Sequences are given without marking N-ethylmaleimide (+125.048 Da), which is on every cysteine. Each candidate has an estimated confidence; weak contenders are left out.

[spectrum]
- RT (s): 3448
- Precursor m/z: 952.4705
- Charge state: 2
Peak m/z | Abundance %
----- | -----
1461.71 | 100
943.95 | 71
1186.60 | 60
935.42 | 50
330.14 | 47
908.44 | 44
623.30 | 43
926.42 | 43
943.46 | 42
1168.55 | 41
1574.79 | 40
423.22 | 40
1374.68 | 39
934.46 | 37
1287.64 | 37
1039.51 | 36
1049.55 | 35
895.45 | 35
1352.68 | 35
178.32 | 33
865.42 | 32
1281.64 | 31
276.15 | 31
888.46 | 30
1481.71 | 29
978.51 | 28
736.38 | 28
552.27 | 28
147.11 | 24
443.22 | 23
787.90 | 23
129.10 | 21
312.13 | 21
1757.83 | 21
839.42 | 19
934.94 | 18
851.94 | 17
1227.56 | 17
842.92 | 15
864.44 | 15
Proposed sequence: NSQLSSTHALEIAEFEK
ID confidence: 0.99
Could also be: -
PTMs: none
Monoisotopic mass: 1902.9323 Da
Error: -3.1 ppm
Intensity explained: 81%
Bond coverage: 16 of 16
Neutral mass: 1902.926 Da
Matched peaks:
129.10  y1-H2O
147.11  y1
276.15  y2
312.13  b3-H2O
330.14  b3
423.22  y3
443.22  b4
552.27  y4
623.30  y5
736.38  y6
787.90  y14^2+
842.92  y15-H2O^2+
851.94  y15^2+
865.42  y7
895.45  y16^2+
926.42  b9
943.46  p-H2O^2+
943.95  p-NH3^2+
978.51  y8
1039.51  b10
1049.55  y9
1168.55  b11
1186.60  y10
1281.64  b12
1287.64  y11
1352.68  b13
1374.68  y12
1461.71  y13
1481.71  b14
1574.79  y14
1757.83  b16

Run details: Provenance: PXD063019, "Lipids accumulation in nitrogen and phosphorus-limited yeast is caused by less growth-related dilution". The study covers Yarrowia lipolytica and Rhodotorula toruloides. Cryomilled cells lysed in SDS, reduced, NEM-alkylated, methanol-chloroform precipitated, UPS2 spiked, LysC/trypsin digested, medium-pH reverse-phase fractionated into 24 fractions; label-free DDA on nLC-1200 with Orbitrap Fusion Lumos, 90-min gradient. Sample details: strain: IFO0880; material: cells; method: label-free data-dependent acquisition, Orbitrap Fusion Lumos. Peptides were generated by digestion with trypsin. Fragmentation technique: HCD.